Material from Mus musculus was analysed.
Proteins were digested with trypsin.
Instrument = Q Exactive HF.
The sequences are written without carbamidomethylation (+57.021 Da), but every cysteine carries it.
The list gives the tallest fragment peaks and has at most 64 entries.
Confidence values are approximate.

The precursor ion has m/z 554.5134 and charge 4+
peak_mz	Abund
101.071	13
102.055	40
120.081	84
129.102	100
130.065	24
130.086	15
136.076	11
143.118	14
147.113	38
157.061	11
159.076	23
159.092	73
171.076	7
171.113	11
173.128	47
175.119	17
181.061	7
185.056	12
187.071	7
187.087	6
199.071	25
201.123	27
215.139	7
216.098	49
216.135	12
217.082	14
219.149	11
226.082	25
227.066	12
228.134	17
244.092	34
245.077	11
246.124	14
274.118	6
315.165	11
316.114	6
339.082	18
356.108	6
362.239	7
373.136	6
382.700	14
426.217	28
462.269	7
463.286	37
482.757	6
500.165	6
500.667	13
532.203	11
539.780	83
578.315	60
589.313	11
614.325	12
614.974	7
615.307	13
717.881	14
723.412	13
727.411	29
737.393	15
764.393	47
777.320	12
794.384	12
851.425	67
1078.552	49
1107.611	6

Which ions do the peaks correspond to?
102.055 -> imm(E), 120.081 -> imm(F), 129.102 -> y1-H2O, 130.086 -> y1-NH3, 143.118 -> int GL-CO, 147.113 -> y1, 159.076 -> int DA-CO, 159.092 -> imm(W), 171.113 -> int GL, 173.128 -> int LS-CO, 187.071 -> int DA, 199.071 -> int DT-H2O, 201.123 -> int LS, 216.098 -> a2, 216.135 -> int SK, 217.082 -> int DT, 226.082 -> b2-H2O, 227.066 -> b2-NH3, 228.134 -> int GGL, 244.092 -> b2, 245.077 -> int ED, 246.124 -> int SW-CO, 274.118 -> int SW, 315.165 -> int GGLS, 316.114 -> int EDA, 356.108 -> b3-NH3, 362.239 -> y3, 373.136 -> b3, 382.700 -> y6++, 426.217 -> y7++, 463.286 -> y4, 482.757 -> y8++, 539.780 -> y10++, 578.315 -> y5, 589.313 -> y11++, 614.974 -> y17+++, 615.307 -> y17+++ isotope, 764.393 -> y6, 851.425 -> y7, 1078.552 -> y10

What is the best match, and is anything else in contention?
{"NEEDAGKM(ox)FVGGLSWDTSKK": "99%"}

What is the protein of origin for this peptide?
Heterogeneous nuclear ribonucleoprotein A/B (Hnrnpab, Q99020), residues 70 to 89.

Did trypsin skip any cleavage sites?
Missed after K7 and K19; count 2.

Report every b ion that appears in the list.
b2 and b3.